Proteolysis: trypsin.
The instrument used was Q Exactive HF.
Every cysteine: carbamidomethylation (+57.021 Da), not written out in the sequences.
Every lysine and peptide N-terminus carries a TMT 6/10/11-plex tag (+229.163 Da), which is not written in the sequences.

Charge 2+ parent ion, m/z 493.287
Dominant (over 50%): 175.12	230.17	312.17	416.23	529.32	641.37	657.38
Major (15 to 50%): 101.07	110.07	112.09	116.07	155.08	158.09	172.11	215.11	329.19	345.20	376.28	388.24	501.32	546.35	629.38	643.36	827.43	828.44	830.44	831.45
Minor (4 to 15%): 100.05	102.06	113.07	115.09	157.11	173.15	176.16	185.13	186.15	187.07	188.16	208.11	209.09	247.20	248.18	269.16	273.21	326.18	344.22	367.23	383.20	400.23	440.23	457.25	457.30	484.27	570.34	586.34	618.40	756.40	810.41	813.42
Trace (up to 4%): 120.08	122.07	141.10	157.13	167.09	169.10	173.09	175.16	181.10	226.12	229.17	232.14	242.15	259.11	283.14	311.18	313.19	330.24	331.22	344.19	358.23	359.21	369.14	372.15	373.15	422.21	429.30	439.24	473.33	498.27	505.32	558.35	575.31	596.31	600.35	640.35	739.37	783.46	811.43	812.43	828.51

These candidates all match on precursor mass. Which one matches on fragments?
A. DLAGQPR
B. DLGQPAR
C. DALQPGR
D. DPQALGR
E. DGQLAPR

Best fit: C
In terms of matched b and y ions, the counts are 7 for A, 4 for B, 10 for C, 4 for D and 4 for E.

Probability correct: 0.99
What each peak is: Q immonium 101.07; R-NH3 immonium 112.09; internal-PG 155.08; y1-H2O 157.11; internal-AL-CO 157.13; y1-NH3 158.09; y1 175.12; internal-AL 185.13; y2-NH3 215.11; internal-QP 226.12; whole tag 230.17; y2 232.14; internal-LQ 242.15; internal-QPG 283.14; y3-H2O 311.18; y3-NH3 312.17; internal-ALQ 313.19; y3 329.19; b1 345.20; a2 388.24; b2 416.23; y4-H2O 439.24; y4-NH3 440.23; y4 457.25; a3 501.32; b3 529.32; y5 570.34; a4 629.38; b4-NH3 640.35; y6 641.37; b4 657.38